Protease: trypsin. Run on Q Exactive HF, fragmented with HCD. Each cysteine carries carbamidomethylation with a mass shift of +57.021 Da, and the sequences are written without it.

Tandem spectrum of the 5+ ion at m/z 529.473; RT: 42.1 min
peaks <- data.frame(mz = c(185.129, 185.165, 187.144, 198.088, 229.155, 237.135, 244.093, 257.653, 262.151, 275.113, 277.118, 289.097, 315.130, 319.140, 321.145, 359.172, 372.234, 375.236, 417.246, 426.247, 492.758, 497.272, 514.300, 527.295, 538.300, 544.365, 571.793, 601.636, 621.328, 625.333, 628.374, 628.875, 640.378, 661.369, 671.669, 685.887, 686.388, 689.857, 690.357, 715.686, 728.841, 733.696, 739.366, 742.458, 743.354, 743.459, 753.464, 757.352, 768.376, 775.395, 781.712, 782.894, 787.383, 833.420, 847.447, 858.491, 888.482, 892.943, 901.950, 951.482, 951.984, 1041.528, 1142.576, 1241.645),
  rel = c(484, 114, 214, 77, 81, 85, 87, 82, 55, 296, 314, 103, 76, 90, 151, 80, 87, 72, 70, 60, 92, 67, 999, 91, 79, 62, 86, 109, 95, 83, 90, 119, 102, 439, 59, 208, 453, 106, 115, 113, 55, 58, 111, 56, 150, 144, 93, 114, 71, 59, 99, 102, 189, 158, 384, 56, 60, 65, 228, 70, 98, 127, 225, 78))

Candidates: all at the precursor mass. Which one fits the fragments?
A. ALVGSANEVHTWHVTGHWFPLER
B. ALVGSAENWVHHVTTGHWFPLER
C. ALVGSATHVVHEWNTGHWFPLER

The peptide is ALVGSANEVHTWHVTGHWFPLER (A).

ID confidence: very high
Assignments: 514.300 [y4], 185.129 [b2], 661.369 [y5], 847.447 [y6], 901.950 [y14++], 1142.576 [y9], 787.383 [y20+++], 833.420 [y13++], 1041.528 [y8], 690.357 [y11++ 13C], 715.686 [y17+++], 739.366 [y18+++], 601.636 [y14+++], 689.857 [y11++], 782.894 [y12++], 951.984 [y15++ 13C], 621.328 [y10++], 492.758 [y7++], 244.093 [NE internal], 571.793 [y9++], 237.135 [VH internal], 257.653 [y4++], 1241.645 [y10], 315.130 [ANE internal], 768.376 [y19+++], 951.482 [y15++], 417.246 [y3], 497.272 [y4-NH3], 892.943 [y14-H2O++]